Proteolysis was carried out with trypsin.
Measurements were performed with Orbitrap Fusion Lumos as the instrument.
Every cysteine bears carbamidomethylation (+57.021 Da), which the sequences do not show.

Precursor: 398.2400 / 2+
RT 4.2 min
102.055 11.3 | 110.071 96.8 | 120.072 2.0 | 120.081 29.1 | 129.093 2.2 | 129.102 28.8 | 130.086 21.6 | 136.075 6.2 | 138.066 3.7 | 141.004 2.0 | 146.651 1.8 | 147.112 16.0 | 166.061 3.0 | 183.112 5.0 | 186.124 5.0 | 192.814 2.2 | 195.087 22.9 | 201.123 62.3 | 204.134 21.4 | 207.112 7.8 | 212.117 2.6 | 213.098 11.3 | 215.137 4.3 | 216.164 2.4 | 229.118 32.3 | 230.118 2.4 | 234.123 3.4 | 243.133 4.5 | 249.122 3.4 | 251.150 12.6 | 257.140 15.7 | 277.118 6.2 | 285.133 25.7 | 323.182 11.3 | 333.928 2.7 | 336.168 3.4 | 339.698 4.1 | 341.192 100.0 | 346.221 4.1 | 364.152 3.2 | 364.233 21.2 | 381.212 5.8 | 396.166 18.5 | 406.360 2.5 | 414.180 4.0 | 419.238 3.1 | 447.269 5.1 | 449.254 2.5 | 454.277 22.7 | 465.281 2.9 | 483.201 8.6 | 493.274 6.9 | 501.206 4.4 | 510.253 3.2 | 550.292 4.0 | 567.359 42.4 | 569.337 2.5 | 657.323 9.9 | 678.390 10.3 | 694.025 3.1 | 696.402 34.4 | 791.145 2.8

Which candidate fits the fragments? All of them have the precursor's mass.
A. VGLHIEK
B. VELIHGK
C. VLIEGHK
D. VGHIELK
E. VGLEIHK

Candidate B: VELIHGK.

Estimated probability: 99%
What each peak is:
147.112 y1
204.134 y2
341.192 y3
454.277 y4
567.359 y5
696.402 y6
229.118 b2
129.102 y1-H2O
130.086 y1-NH3
186.124 y2-H2O
323.182 y3-H2O
678.390 y6-H2O
339.698 y6-H2O++
201.123 a2
195.087 int HG
215.137 int EL-CO
243.133 int EL
251.150 int IH
364.233 int LIH
493.274 int ELIH
102.055 immonium E
110.071 immonium H
230.118 b2 13C